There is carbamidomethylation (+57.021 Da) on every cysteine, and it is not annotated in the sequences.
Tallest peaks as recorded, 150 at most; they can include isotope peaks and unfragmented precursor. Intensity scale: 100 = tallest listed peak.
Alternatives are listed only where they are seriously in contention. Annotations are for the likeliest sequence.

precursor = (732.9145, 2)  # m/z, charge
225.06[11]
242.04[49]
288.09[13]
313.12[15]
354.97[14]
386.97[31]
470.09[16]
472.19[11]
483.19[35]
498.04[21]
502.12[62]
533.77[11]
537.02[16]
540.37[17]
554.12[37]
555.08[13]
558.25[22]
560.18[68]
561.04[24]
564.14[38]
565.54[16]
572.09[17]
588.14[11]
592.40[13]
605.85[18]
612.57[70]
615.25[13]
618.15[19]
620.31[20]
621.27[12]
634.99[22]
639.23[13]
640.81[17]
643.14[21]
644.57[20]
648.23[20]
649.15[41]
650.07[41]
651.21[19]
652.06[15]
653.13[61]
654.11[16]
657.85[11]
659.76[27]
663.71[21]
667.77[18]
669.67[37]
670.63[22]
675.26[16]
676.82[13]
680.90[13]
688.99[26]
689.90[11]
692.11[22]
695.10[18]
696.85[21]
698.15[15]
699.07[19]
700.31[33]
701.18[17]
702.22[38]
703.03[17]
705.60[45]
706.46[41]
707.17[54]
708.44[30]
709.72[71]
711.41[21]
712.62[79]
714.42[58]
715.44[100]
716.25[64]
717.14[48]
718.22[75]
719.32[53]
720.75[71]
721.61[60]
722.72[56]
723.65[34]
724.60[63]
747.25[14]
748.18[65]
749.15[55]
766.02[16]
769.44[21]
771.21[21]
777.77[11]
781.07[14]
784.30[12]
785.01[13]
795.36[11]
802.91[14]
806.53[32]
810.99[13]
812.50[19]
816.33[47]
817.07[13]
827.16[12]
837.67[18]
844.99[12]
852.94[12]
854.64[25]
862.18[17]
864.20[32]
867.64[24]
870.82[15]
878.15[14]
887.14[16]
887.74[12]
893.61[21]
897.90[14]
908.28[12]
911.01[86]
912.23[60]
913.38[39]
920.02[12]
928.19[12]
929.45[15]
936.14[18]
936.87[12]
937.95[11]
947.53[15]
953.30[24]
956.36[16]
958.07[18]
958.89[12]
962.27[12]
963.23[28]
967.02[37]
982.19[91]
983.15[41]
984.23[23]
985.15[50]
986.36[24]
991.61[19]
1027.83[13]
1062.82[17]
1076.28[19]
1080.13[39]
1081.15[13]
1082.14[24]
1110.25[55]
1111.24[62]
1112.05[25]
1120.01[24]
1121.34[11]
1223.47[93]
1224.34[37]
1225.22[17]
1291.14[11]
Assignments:
  288.09 y2 +IR
  386.97 y3 +V
  502.12 y4 +D
  649.15 y5 +F
  748.18 y6 +V
  911.01 y7 +Y
  982.19 y8 +A
  1110.25 y9 +Q
  1223.47 y10 +I
  242.04 b2 +LQ
  354.97 b3 +I
  483.19 b4 +Q
  554.12 b5 +A
  816.33 b7 +YV
  963.23 b8 +F
  537.02 b5-17
  699.07 b6-18
  555.08 b5 13C
  983.15 y8 13C
  1224.34 y10 13C
Best candidate: LQIQAYVFDVIR (99%)
Modifications: none
Matched intensity: 20%
Bonds covered: 9 of 11
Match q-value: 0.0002
Observed mass: 1463.814 Da

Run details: The digest was prepared with trypsin. Fragmentation by CID. Fragment m/z values are accurate only to about 0.5.